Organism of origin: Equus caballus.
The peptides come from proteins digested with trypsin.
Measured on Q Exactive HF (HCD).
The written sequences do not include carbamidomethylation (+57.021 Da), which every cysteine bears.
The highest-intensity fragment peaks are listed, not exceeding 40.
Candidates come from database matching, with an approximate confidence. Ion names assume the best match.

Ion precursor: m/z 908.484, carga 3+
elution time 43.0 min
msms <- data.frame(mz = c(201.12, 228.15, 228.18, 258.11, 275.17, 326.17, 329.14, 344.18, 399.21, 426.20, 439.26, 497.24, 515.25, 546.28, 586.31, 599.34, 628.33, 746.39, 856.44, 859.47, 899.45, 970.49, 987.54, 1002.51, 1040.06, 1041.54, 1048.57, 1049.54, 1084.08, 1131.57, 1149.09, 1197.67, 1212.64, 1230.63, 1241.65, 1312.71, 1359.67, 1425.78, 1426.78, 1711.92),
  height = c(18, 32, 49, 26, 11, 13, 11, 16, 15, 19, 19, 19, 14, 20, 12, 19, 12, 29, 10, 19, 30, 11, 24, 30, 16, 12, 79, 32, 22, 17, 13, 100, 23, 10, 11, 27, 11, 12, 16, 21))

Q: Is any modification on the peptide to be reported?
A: No, none.

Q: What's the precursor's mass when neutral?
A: Applying (m/z − 1.00728) × 3 yields 2722.430 Da.

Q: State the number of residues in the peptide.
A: 26 residues.

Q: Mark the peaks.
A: 201.12 b2, 258.11 internal-GAE, 326.17 internal-LDP, 329.14 internal-GAEA, 399.21 y3, 439.26 internal-LDPI, 546.28 y4, 599.34 y10^2+, 628.33 b7, 746.39 y6, 859.47 y7, 970.49 y8-17, 987.54 y8, 1040.06 y19-17^2+, 1048.57 y19^2+, 1084.08 y20^2+, 1197.67 y10, 1212.64 y23^2+, 1312.71 y11, 1425.78 y12, 1711.92 y15

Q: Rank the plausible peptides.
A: ISVGAEAPSTVGTQLDPIQLSIFSHR (almost certain)

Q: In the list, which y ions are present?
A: y3, y4, y6, y7, y8, y10, y11, y12, y15, y19, y20 and y23.

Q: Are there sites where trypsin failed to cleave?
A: Missed sites: 0.

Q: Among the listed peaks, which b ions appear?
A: b2 and b7.